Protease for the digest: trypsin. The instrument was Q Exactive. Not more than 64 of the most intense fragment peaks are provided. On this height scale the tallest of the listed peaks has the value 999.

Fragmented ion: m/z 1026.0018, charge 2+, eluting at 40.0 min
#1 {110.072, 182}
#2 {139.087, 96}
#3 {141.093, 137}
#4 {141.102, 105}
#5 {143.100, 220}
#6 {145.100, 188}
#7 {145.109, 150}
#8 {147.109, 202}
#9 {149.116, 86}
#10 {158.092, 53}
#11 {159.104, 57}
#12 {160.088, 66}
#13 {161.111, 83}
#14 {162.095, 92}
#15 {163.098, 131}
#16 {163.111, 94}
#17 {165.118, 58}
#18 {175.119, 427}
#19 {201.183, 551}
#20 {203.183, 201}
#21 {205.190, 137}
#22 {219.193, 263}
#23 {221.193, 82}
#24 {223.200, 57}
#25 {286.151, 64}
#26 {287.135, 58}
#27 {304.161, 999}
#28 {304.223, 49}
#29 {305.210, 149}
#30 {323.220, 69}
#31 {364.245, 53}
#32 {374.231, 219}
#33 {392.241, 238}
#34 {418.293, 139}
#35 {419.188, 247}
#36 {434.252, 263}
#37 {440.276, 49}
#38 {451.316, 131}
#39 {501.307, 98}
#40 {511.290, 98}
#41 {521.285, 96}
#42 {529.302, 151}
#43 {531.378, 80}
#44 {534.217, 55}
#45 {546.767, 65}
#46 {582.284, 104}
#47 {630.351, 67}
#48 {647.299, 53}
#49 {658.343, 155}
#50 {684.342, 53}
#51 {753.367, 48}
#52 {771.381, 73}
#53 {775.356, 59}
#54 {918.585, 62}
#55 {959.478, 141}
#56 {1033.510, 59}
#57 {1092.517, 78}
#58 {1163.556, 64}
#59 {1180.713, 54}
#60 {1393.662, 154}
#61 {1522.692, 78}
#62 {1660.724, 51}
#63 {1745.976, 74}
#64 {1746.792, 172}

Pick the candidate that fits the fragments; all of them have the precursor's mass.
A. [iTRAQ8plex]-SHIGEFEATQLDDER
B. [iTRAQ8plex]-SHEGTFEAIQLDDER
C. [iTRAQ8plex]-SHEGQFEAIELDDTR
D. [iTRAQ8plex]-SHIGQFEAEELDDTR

Which one? B, [iTRAQ8plex]-SHEGTFEAIQLDDER. Matched b and y ions: 9 for A, 16 for B, 6 for C and 4 for D.

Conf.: almost certain
Assigned peaks:
ion	m/z
y1	175.119
y2	304.161
y3	419.188
y4	534.217
y5	647.299
y6	775.356
y8	959.478
y12	1393.662
y13	1522.692
b1	392.241
b2	529.302
b3	658.343
b7	1092.517
b7^2	546.767
b8	1163.556
b8^2	582.284
y1-NH3	158.092
y2-H2O	286.151
y2-NH3	287.135
b2-H2O	511.290
a1	364.245
a2	501.307
a3	630.351
imm H	110.072
whole tag	305.210